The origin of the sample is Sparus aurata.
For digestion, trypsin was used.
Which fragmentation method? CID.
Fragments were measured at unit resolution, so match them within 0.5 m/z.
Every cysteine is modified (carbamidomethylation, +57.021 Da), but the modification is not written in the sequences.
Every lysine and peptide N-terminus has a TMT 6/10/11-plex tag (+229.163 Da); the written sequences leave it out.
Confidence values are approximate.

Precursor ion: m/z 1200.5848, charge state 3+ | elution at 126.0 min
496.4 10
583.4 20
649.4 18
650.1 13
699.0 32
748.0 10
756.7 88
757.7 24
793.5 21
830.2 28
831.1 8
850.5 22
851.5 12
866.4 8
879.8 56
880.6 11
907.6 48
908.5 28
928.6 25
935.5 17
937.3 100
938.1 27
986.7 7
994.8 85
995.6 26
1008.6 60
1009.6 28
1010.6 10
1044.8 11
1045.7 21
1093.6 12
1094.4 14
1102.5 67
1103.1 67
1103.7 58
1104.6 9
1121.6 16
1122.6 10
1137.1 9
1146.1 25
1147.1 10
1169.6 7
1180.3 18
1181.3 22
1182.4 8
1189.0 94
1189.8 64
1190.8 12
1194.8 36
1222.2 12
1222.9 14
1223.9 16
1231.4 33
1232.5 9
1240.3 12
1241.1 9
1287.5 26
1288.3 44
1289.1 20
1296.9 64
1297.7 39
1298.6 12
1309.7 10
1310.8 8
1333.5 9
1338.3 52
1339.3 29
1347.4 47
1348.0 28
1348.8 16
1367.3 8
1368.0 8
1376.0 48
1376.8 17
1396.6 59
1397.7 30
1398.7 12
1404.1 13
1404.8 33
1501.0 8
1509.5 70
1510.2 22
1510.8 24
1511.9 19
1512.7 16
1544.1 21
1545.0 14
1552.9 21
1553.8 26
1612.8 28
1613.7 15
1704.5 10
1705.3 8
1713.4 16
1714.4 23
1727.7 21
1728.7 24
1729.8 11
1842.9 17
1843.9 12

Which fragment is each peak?
496.4 is y4; 583.4 is y5 +S; 793.5 is y7 +PI; 850.5 is y8 +G; 907.6 is y9 +G; 1008.6 is y10 +T; 1121.6 is y11 +L; 1309.7 is y13 +ST; 1396.6 is y14 +S; 1612.8 is y16 +TD; 1727.7 is y17 +D; 1842.9 is y18 +D; 1333.5 is y25++; 935.5 is b7; 1169.6 is b9 +SF; 649.4 is b10++ +Q; 830.2 is b13++ +VDF; 879.8 is b14++ +V; 937.3 is b15++ +D; 994.8 is b16++ +D; 1146.1 is b19++ +TDS; 1240.3 is b21++ +ST; 1296.9 is b22++ +L; 1347.4 is b23++ +T; 1376.0 is b24++ +G; 1404.1 is b25++ +G; 1509.5 is b27++ +PI; 1552.9 is b28++ +S; 1713.4 is b31++ +GTY; 1338.3 is b23-H2O++; 1704.5 is b31-H2O++; 699.0 is b11++ or y14++; 756.7 is b12++ or y15++; 1093.6 is b18-H2O++ or y21-H2O++; 1102.5 is y21++ or b18++; 1194.8 is precursor-H2O+++; 851.5 is y8 isotope; 908.5 is y9 isotope; 1009.6 is y10 isotope; 1122.6 is y11 isotope; 1310.8 is y13 isotope; 1397.7 is y14 isotope; 1613.7 is y16 isotope; 1728.7 is y17 isotope; 1843.9 is y18 isotope

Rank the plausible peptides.
GILNNGHSFQVDFVDDTDSSTLTGGPISGTYR - very high

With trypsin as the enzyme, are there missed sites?
It has none.